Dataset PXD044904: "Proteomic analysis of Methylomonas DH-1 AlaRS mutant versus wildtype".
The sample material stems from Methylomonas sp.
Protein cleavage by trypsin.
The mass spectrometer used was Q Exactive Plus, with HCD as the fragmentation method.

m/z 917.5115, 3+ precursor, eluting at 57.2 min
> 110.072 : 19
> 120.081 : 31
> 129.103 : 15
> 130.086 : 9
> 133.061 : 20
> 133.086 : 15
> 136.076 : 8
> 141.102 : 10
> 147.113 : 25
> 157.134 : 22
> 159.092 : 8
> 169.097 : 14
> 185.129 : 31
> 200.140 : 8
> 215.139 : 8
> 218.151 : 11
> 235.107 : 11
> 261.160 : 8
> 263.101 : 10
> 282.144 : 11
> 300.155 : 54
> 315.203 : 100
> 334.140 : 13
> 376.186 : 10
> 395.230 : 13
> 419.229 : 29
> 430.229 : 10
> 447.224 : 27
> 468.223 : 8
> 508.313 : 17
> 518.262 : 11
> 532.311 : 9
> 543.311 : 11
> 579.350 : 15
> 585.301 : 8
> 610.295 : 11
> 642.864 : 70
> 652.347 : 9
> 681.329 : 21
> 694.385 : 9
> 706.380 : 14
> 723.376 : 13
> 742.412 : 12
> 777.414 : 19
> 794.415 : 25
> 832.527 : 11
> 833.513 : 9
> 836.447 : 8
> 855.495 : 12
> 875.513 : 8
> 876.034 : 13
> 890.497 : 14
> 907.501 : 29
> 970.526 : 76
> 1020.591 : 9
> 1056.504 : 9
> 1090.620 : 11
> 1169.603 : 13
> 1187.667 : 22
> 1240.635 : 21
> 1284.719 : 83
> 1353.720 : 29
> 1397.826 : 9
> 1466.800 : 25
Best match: LADFIAAAATSHALLPPSLLAYLDPAK - 99%
Modifications: none; Error: +2.6 ppm; Bonds covered: 17 of 26; Observed mass: 2749.513 Da; Order taken from the database: L1-A2, I5-H12, S18-L19
Peaks accounted for:
| m/z | ion |
|---|---|
| 315.203 | y3 |
| 1284.719 | y12 |
| 642.864 | y12++ |
| 300.155 | b3 |
| 120.081 | immonium F |
| 185.129 | b2 |
| 419.229 | a4 |
| 1353.720 | b14 |
| 447.224 | b4 |
| 1466.800 | b15 |
| 147.113 | y1 |
| 157.134 | a2 |
| 1187.667 | y11 |
| 1240.635 | b13 |
| 777.414 | y7 |
| 110.072 | immonium H |
| 508.313 | internal PPSLL |
| 129.103 | y1-H2O |
| 579.350 | internal PPSLLA |
| 169.097 | internal PA |
| 890.497 | y8 |
| 706.380 | y6 |
| 334.140 | internal ADF |
| 1169.603 | b12 |
| 395.230 | internal LPPS |
| 282.144 | b3-H2O |
| 235.107 | internal AY |
| 218.151 | y2 |
| 1090.620 | y10 |
| 543.311 | y5 |
| 430.229 | y4 |
| 263.101 | internal DF |
| 376.186 | internal DFI |
| 141.102 | internal PA-CO |
| 130.086 | y1-NH3 |
| 261.160 | internal FI |
| 200.140 | y2-H2O |
| 136.076 | immonium Y |
| 585.301 | b12++ |